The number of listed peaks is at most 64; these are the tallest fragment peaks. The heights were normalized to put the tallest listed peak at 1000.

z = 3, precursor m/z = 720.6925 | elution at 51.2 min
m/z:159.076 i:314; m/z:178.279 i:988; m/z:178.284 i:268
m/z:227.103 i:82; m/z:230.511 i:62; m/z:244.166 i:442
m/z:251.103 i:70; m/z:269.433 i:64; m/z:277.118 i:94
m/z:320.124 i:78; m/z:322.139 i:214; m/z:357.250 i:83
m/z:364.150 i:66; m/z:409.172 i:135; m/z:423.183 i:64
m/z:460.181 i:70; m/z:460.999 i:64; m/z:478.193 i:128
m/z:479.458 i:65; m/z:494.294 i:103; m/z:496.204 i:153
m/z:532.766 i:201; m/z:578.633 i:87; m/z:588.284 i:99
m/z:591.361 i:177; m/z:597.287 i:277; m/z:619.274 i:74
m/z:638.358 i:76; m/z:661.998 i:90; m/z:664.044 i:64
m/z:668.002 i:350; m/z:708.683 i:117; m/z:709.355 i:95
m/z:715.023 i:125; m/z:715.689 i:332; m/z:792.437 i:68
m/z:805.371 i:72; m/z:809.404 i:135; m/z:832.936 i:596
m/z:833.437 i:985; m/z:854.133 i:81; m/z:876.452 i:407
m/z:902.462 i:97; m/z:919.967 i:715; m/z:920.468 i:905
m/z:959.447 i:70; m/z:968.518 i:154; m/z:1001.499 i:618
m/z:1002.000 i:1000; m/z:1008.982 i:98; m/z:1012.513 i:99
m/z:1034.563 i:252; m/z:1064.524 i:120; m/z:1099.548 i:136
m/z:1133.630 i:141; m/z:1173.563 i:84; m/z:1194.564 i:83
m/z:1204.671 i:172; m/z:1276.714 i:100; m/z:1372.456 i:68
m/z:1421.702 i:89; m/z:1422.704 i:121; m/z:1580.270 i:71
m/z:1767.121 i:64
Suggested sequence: SAYSSPEYAAVLESNPHIPK
Posterior probability: 0.99
Close rivals: none found
Mass error: +1.0 ppm
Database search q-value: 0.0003
Organism: Bacillus subtilis
Order taken from the database: S1-A2, P6-Y8, L12-E13, S14-N15, P16-H17, P19-K20
Interpreted peaks:
159.076 b2
244.166 y2
322.139 b3
357.250 y3
364.150 internal-EYA
409.172 b4
478.193 b5-H2O
496.204 b5
591.361 y5
638.358 y12^2
668.002 y18^3
792.437 y7
832.936 y15^2
833.437 y15^2 iso1
876.452 y16^2
919.967 y17^2
920.468 y17^2 iso1
1001.499 y18^2
1002.000 y18^2 iso1
1034.563 y9
1133.630 y10
1204.671 y11
Further peaks fit a co-eluting peptide: FLGHEVSIESPSAYEEQLK, charge 3, m/z 721.69; its peaks: y6 809.404, b9 1012.513, y9 1064.524, b10 1099.548

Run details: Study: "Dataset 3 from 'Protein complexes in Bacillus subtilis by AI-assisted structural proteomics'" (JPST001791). Derived from Bacillus subtilis subsp. subtilis str. 168. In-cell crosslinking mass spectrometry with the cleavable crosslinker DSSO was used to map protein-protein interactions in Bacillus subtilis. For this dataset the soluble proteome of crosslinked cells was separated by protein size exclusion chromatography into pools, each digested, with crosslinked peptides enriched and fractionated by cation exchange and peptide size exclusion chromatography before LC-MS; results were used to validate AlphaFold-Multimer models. The sample: strain: 168; material: cells, soluble proteome; treatment: in-cell crosslinking with DSSO; extract: crosslinked peptides enriched by cation exchange and size exclusion chromatography. Digestion was done with trypsin. Instrument of acquisition: Orbitrap Fusion Lumos.